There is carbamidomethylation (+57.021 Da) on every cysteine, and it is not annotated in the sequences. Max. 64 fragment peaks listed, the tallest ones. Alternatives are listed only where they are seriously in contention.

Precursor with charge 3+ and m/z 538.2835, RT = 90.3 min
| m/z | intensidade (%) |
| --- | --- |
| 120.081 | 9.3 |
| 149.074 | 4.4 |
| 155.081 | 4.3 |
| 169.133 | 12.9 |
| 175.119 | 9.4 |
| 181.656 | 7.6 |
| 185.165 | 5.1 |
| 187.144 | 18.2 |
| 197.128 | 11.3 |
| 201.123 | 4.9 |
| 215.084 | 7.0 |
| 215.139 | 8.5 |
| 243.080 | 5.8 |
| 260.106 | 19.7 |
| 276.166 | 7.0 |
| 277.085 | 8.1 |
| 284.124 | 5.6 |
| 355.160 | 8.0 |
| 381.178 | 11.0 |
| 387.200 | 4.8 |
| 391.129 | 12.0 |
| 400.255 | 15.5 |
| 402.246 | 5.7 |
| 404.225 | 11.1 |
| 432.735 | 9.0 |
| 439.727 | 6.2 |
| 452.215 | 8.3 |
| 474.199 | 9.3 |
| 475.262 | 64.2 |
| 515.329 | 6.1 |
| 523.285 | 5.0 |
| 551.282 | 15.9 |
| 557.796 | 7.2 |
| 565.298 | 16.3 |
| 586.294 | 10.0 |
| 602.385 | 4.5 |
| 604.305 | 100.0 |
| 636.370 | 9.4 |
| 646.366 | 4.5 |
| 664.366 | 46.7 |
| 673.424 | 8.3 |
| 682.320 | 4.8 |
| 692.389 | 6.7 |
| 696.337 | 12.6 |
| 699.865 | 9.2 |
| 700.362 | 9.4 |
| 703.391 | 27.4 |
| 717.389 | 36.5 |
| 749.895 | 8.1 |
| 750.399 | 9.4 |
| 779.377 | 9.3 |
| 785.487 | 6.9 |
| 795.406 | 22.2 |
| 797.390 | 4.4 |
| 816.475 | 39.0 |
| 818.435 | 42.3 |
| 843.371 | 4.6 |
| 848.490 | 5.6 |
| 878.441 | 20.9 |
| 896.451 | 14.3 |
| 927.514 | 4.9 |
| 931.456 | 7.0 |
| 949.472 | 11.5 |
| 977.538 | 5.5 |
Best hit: VPPGEALMTLEAQTR
Match confidence: 99%
Monoisotopic mass: 1611.8290 Da | Precursor mass error: -0.2 ppm | Intensity explained: 63% | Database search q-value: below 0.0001 | Protein match: Nicotinate-nucleotide pyrophosphorylase [carboxylating] (nadC, P9WJJ7) | Protein positions: 84-98 | Species: Mycobacterium tuberculosis | Observed mass: 1611.829 Da | Order taken from the database: V1-P2, P3-A6
Peak assignments:
175.119: y1+
276.166: y2+
404.225: y3+
475.262: y4+
604.305: y5+
717.389: y6+
818.435: y7+
949.472: y8+
197.128: b2+
551.282: b6+
664.366: b7+
795.406: b8+
896.451: b9+
387.200: y3-NH3+
586.294: y5-H2O+
700.362: y6-NH3+
878.441: b9-H2O+
169.133: a2+
523.285: a6+
636.370: a7+
155.081: int. PG
187.144: int. TL-CO
215.139: int. TL
284.124: int. PGE
355.160: int. PGEA
381.178: int. PPGE
452.215: int. PPGEA
565.298: int. PPGEAL

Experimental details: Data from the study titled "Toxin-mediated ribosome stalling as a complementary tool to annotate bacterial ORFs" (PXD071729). This one is from Mycobacterium tuberculosis H37Rv. Protease used: trypsin. Instrument | Orbitrap Eclipse.